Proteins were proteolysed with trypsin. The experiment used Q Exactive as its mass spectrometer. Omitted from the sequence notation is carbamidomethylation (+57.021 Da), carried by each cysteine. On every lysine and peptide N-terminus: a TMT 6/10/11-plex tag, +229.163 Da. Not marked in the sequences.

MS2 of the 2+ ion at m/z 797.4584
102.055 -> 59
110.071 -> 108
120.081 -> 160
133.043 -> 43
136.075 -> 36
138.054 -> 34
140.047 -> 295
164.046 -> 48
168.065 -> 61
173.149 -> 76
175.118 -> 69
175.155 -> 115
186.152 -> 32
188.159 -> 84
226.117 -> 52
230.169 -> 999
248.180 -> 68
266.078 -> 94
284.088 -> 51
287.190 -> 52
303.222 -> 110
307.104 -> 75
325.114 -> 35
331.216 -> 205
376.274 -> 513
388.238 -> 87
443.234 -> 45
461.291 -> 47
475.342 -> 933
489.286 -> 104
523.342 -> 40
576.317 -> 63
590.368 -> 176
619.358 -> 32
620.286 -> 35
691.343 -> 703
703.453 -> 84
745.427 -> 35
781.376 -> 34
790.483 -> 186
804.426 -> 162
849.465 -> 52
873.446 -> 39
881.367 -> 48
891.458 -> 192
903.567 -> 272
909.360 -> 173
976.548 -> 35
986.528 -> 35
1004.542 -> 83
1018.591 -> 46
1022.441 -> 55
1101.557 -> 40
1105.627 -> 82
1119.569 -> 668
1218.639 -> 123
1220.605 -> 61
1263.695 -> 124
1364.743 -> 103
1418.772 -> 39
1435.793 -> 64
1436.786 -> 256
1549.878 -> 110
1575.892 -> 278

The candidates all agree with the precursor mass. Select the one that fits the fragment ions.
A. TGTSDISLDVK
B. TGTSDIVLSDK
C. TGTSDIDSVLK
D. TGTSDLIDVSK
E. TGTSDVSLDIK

TGTSDISLDVK, listed as A. Compare the matched b and y ions: 19 for A, 13 for B, 13 for C, 13 for D and 11 for E.

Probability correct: 99%
Assigned peaks: y1 376.274 | y2 475.342 | y3 590.368 | y4 703.453 | y5 790.483 | y6 903.567 | y7 1018.591 | y8 1105.627 | y10 1263.695 | b1 331.216 | b2 388.238 | b3 489.286 | b4 576.317 | b5 691.343 | b6 804.426 | b7 891.458 | b8 1004.542 | b9 1119.569 | b10 1218.639 | b7-H2O 873.446 | b8-H2O 986.528 | b9-H2O 1101.557 | a1 303.222 | a3 461.291 | a8 976.548 | whole tag 230.169